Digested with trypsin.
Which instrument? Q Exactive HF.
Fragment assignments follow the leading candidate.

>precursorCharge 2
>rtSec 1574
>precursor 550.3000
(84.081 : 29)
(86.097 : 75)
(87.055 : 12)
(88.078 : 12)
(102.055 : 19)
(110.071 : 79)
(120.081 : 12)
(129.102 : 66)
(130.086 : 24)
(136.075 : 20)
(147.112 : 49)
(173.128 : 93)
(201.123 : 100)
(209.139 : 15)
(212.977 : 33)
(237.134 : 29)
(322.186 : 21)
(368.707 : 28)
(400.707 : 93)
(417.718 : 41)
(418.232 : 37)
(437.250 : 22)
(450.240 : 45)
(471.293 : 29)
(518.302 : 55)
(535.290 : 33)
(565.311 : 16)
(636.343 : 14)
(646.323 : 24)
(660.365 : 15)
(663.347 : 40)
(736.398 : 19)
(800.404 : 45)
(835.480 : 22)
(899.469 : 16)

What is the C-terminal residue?
Lysine, symbol K.

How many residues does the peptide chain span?
10 residues.

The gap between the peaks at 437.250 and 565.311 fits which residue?
gap=128.061; residue=glutamine (Q); residue mass=128.059

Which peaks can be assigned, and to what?
147.112 -> y1; 535.290 -> y5; 663.347 -> y6; 800.404 -> y7; 400.707 -> y7^2+; 899.469 -> y8; 450.240 -> y8^2+; 201.123 -> b2; 437.250 -> b4; 565.311 -> b5; 636.343 -> b6; 129.102 -> y1-H2O; 130.086 -> y1-NH3; 471.293 -> y5-CH4SO; 646.323 -> y6-NH3; 368.707 -> y7-CH4SO^2+; 835.480 -> y8-CH4SO; 173.128 -> a2; 518.302 -> precursor-CH4SO^2+; 209.139 -> internal-VH-CO; 237.134 -> internal-VH; 84.081 -> K-NH3 immonium; 86.097 -> L/I immonium; 110.071 -> H immonium

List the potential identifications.
- SIVHQAGM[+15.9949]LK	99%